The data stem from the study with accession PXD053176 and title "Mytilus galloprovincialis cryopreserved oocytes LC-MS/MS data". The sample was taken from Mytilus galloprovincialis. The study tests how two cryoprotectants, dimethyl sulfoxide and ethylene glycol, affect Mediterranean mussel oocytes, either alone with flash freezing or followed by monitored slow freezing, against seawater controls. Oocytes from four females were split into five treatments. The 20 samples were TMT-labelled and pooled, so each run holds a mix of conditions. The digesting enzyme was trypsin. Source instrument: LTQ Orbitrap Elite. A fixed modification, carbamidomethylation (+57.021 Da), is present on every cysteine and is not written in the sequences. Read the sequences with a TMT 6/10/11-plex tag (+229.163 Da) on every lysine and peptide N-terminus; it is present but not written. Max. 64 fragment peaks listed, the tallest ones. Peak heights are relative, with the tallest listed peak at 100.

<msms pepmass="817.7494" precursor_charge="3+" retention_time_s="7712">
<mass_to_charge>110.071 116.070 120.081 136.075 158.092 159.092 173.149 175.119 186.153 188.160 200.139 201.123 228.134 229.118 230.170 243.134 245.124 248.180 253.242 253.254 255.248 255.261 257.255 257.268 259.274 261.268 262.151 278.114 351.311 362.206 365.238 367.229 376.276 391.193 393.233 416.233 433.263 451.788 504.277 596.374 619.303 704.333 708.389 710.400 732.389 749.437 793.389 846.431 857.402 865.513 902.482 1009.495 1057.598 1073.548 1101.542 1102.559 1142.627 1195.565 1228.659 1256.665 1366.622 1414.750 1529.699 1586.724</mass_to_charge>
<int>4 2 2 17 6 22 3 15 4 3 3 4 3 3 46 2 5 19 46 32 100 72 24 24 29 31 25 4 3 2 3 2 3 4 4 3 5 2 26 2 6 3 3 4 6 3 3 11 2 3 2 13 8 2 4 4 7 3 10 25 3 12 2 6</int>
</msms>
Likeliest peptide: YKDGYGNWYNLDIESR
Confidence: 99%
Elemental formula: C106[13C]8H165N25[15N]2O33 | Theoretical neutral mass: 2450.2272 Da | Mass error: -0.3 ppm | Backbone bonds with an ion: 13 of 15 | From protein: cathepsin X (MGAL_10B028972, A0A8B6GVJ2) | Species: Mytilus galloprovincialis | Precursor neutral mass: 2450.226 Da | Order not shown by the fragments: K2-D3, Y5-G6
Peaks accounted for: 175.119 [y1 +R], 262.151 [y2 +S], 391.193 [y3 +E], 504.277 [y4 +I], 619.303 [y5 +D], 732.389 [y6 +L], 846.431 [y7 +N], 1009.495 [y8 +Y], 1195.565 [y9 +W], 1529.699 [y12 +YGN], 1586.724 [y13 +G], 393.233 [b1 +Y], 865.513 [b3 +KD], 433.263 [b3^2], 1142.627 [b6 +GYG], 1256.665 [b7 +N], 158.092 [y1-NH3], 245.124 [y2-NH3], 365.238 [a1], 278.114 [GYG internal], 136.075 [imm Y], 159.092 [imm W], 230.170 [whole tag]